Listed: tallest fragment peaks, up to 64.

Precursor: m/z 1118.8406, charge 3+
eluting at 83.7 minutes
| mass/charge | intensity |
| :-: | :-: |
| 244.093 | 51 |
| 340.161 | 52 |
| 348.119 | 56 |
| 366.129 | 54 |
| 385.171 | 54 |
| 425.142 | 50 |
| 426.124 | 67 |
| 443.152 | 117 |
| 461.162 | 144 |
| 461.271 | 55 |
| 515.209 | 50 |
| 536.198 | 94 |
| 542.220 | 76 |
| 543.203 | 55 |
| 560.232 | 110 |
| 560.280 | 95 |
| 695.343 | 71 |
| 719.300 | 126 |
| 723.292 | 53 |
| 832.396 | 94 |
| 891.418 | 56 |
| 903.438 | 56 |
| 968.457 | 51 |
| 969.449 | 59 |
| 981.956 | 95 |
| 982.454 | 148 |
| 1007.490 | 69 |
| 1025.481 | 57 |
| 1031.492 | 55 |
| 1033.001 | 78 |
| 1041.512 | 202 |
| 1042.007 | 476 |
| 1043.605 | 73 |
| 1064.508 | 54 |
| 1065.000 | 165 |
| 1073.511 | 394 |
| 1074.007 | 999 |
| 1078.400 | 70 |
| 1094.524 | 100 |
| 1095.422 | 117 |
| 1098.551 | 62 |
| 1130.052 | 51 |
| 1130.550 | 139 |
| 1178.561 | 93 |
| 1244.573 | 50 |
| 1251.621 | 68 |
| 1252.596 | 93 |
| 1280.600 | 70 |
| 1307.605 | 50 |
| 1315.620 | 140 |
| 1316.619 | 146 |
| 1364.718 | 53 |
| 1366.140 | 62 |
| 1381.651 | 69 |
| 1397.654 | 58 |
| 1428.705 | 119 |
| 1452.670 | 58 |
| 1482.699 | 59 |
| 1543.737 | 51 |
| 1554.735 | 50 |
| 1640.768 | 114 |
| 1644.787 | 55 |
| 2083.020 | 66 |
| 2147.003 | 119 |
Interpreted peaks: y5 (461.27), y7 +SM[+15.9949] (695.34), y8 +H (832.40), y9 +A (903.44), y10 +Q (1031.49), y11 +F (1178.56), y12 +H (1315.62), y13 +L (1428.71), y14 +N[+0.9840] (1543.74), y15 +T (1644.79), y17 2+ +QY (968.46), y19 2+ +GG (1025.48), y20 +P (2147.00), y20 2+ (1074.01), y21 2+ +I (1130.55), y24 2+ +ENE (1316.62), b5 (461.16), b6 +V (560.23), b7 +Y (723.29), b10 +ENE (1095.42), y12-CH4SO (1251.62), y13-CH4SO (1364.72), y20-CH4SO 2+ (1042.01), y20-H2O 2+ (1065.00), y21-CH4SO 2+ (1098.55), y24-H2O 2+ (1307.61), b5-H2O (443.15), b6-H2O (542.22), b6-NH3 (543.20), b10-NH3 (1078.40), EN internal (244.09), PGGQ internal (340.16), YENE internal (536.20)
Candidates, best first:
  SGNSDVYENEIPGGQYTN[+0.9840]LHFQAHSM[+15.9949]GLGSK 0.98
Modified residues: deamidation on N18 and oxidation on M26
Intensity explained: 61%
Bonds covered: 17 of 30
Protein: Pyruvate carboxylase, mitochondrial (PC, P11498)
Organism: Homo sapiens

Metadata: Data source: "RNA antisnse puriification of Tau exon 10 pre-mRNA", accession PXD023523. The sample is from Homo sapiens. Experimental condition: strain: SH-SY5Y; material: cells; genotype: stably expressing Tau minigene; treatment: Tau minigene pre-mRNA probe pull-down; extract: RNA antisense purification after UV crosslinking. The proteins underwent trypsin digestion. Fragmentation by HCD; spectra measured on Q Exactive HF.